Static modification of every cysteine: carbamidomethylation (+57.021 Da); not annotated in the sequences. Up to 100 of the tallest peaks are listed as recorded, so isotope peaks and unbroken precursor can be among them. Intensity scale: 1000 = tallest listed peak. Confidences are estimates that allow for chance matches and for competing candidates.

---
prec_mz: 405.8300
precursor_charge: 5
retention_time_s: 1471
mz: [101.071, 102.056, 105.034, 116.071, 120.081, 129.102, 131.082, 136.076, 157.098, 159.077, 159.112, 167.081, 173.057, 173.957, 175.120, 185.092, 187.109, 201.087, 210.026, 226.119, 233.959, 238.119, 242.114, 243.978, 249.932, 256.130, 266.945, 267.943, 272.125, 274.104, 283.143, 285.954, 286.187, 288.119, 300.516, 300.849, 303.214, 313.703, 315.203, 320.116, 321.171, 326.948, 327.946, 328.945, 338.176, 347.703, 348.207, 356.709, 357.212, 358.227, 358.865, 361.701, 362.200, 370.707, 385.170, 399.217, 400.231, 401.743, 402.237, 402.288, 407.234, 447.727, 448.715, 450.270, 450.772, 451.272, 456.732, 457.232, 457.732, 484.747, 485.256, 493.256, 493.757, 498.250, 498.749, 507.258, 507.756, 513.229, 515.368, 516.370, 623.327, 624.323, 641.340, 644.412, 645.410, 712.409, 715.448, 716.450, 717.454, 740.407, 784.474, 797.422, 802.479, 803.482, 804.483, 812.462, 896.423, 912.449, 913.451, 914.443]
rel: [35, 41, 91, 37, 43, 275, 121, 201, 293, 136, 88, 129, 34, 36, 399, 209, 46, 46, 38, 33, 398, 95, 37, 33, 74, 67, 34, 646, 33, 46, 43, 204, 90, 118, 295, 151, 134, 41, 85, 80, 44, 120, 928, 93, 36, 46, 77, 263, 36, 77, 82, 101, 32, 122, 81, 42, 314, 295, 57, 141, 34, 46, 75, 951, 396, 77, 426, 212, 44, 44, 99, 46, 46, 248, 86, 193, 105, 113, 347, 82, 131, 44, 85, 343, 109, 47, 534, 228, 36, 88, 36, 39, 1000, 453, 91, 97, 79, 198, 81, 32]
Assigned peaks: 175.120 -> y1, 303.214 -> y2, 515.368 -> y4, 644.412 -> y5, 715.448 -> y6, 358.227 -> y6²⁺, 802.479 -> y7, 401.743 -> y7²⁺, 450.270 -> y8²⁺, 300.516 -> y8³⁺, 400.231 -> b3, 641.340 -> b6, 321.171 -> b6²⁺, 740.407 -> b7, 370.707 -> b7²⁺, 797.422 -> b8, 399.217 -> b8²⁺, 912.449 -> b9, 456.732 -> b9²⁺, 507.258 -> b10²⁺, 286.187 -> y2-NH3, 313.703 -> y5-H2O²⁺, 784.474 -> y7-H2O, 623.327 -> b6-H2O, 361.701 -> b7-H2O²⁺, 447.727 -> b9-H2O²⁺, 498.250 -> b10-H2O²⁺, 712.409 -> a7, 129.102 -> int VG-CO, 131.082 -> int SA-CO, 157.098 -> int VG, 159.077 -> int SA, 159.112 -> int SV-CO, 167.081 -> int PS-H2O, 173.057 -> int GD, 185.092 -> int PS, 187.109 -> int SV, 201.087 -> int AE, 238.119 -> int PSA-H2O, 242.114 -> int PGS, 256.130 -> int PSA, 272.125 -> int VGD, 274.104 -> int GDT, 288.119 -> int SAE, 385.170 -> int PSAE, 513.229 -> int PGSVGD, 102.056 -> imm E, 300.849 -> y8³⁺ 13C, 362.200 -> b7-H2O²⁺ 13C, 450.772 -> y8²⁺ 13C, 451.272 -> y8²⁺ 13C2, 457.232 -> b9²⁺ 13C, 457.732 -> b9²⁺ 13C2, 498.749 -> b10-H2O²⁺ 13C, 507.756 -> b10²⁺ 13C, 516.370 -> y4 13C, 645.410 -> y5 13C, 716.450 -> y6 13C, 717.454 -> y6 13C2, 803.482 -> y7 13C, 804.483 -> y7 13C2, 913.451 -> b9 13C
ID: KRDPGSVGDTIPSAELVKR
Confidence: 90%
Mods: none | Calculated monoisotopic mass: 2024.1015 Da | Intensity explained: 70% | Bonds covered: 13 of 18 | Protein: Proteasome activator complex subunit 4 (PSME4, Q14997) | Species: Homo sapiens | Observed mass: 2024.114 Da | Stretches of unproven order: K1-D3, P4-S6, L16-V17

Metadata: Taxonomy: Homo sapiens. Experimental condition: material: ejaculated spermatozoa. The proteins were cleaved with trypsin. Peptides were fragmented with HCD.